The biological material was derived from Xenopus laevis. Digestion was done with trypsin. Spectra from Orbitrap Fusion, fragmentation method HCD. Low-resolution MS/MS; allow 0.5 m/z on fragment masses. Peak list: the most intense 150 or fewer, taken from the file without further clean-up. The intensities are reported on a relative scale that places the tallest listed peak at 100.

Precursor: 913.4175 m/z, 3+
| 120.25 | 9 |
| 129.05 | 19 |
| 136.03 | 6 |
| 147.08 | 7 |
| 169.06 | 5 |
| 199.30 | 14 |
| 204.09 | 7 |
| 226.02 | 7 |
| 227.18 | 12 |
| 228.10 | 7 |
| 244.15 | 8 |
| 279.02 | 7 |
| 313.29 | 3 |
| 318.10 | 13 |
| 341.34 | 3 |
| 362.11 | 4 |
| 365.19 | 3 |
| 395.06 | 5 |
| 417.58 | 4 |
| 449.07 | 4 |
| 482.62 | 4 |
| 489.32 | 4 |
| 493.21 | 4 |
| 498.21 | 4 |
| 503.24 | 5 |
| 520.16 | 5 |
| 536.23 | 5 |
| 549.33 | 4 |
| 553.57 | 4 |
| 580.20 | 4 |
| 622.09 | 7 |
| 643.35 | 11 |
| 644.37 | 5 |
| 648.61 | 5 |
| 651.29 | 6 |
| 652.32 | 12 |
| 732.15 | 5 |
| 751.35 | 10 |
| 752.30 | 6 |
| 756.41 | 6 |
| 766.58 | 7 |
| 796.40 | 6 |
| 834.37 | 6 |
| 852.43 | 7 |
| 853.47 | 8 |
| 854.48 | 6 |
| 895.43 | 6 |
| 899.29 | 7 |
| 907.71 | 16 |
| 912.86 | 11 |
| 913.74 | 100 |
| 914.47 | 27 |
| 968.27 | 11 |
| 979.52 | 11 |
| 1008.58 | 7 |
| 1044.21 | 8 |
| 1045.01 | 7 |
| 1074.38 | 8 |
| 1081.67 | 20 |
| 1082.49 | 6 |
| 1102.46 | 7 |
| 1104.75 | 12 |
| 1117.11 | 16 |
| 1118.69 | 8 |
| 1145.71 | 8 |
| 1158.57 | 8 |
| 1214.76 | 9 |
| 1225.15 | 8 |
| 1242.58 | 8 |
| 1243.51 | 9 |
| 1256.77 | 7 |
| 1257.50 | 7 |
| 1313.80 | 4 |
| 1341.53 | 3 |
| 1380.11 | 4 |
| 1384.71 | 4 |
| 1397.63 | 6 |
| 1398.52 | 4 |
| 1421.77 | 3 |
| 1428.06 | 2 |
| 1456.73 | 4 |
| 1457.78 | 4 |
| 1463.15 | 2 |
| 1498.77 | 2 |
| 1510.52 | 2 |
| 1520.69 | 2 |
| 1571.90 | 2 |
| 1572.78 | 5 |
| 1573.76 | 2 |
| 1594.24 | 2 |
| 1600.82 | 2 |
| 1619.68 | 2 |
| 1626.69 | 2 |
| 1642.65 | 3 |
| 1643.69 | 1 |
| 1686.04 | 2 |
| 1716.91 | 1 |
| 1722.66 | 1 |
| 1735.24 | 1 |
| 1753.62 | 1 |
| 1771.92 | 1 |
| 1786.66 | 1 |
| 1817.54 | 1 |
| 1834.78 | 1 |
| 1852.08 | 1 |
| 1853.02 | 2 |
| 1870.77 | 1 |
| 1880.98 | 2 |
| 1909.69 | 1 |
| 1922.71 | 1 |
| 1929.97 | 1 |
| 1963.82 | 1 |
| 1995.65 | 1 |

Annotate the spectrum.
imm. F at 120.25, y1-H2O at 129.05, y1 at 147.08, y2 at 204.09, b2 at 244.15, y3 at 318.10, y4 at 449.07, y5-NH3 at 503.24, y5 at 520.16, b11^2 at 622.09, y6 at 651.29, b6 at 652.32, b7 at 751.35, b7 13C at 752.30, b8-H2O at 834.37, b8 at 852.43, y8 at 853.47, precursor-H2O^3 at 907.71, y9 at 968.27, y19^2 at 1044.21, b21^2 at 1145.71, b11 at 1242.58, b12 at 1341.53, y13 at 1397.63, y13 13C at 1398.52, b13 at 1456.73, b13 13C at 1457.78, b15 at 1642.65, b15 13C at 1643.69, y16-NH3 at 1722.66

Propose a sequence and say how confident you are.
SRGFGFVTFENVDDAKDAMMAMNGK
Reliability: secure, 99%